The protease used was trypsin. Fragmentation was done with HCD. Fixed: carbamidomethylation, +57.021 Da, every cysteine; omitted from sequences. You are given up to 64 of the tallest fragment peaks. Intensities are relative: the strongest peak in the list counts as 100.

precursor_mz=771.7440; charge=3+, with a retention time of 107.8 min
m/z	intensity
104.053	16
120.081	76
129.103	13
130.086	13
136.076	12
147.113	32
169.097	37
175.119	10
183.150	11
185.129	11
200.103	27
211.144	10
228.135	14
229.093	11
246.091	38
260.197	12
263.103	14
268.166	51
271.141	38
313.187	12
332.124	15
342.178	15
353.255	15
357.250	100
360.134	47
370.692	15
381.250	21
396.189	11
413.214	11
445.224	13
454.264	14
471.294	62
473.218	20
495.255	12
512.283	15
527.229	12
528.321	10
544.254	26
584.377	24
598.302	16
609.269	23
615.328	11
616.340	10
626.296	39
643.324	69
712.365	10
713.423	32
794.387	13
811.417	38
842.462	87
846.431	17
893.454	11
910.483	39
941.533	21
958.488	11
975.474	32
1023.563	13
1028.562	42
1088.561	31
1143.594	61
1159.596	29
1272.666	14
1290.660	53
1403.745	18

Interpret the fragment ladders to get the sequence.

Converting the precursor at m/z 771.7440 (3+) to neutral mass gives 2312.210 Da.

y ions read from the C-terminal end; the starting point is water plus a proton (19.018):
y1 147.113: +128.095 = K
y2 260.197: +113.084 = L/I
y3 357.250: +97.053 = P
y4 471.294: +114.044 = N
y5 584.377: +113.083 = L/I
y6 713.423: +129.046 = E
y7 842.462: +129.039 = E
y8 941.533: +99.071 = V
y9 1028.562: +87.029 = S
y10 1143.594: +115.032 = D
y11 1290.660: +147.066 = F
y12 1403.745: +113.085 = L/I
From the final y ion to the full peptide (MH+): 909.47 = a stretch of undetermined residues

With a proton (1.007) as the starting point, the b ladder from the N-terminus reads:
b2 246.091: +245.084 = a gap consistent with M + N
b3 360.134: +114.043 = N
b4 473.218: +113.084 = L/I
b5 544.254: +71.036 = A
b6 643.324: +99.070 = V
b8 811.417: +168.093 = a gap consistent with A + P
b9 910.483: +99.066 = V
b10 1023.563: +113.080 = L/I

What the steps support is [245.084 Da]NLAV[168.093 Da]VLFDSVEELNPLK; they leave the rest open. L = Leu or Ile.

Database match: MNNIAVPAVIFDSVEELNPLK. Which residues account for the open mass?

MN weighs 245.083, for the gap of 245.084.
PA weighs 168.090, for the gap of 168.093.
The whole peptide comes to 2312.209 Da, against 2312.210 measured.

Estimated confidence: 0.99
What each peak is:
147.113: y1
260.197: y2
357.250: y3
471.294: y4
584.377: y5
713.423: y6
842.462: y7
941.533: y8
1028.562: y9
1143.594: y10
1290.660: y11
1403.745: y12
246.091: b2
360.134: b3
473.218: b4
544.254: b5
643.324: b6
811.417: b8
910.483: b9
1023.563: b10
129.103: y1-H2O
130.086: y1-NH3
454.264: y4-NH3
527.229: b5-NH3
626.296: b6-NH3
794.387: b8-NH3
893.454: b9-NH3
445.224: a4
615.328: a6
169.097: PA internal
183.150: PL-CO internal
185.129: IA internal
211.144: PL internal
228.135: NI internal
229.093: NN internal
263.103: FD internal
268.166: AVP internal
342.178: NNI internal
381.250: IAVP internal
413.214: NNIA internal
528.321: PAVIF internal
104.053: Imm-M
120.081: Imm-F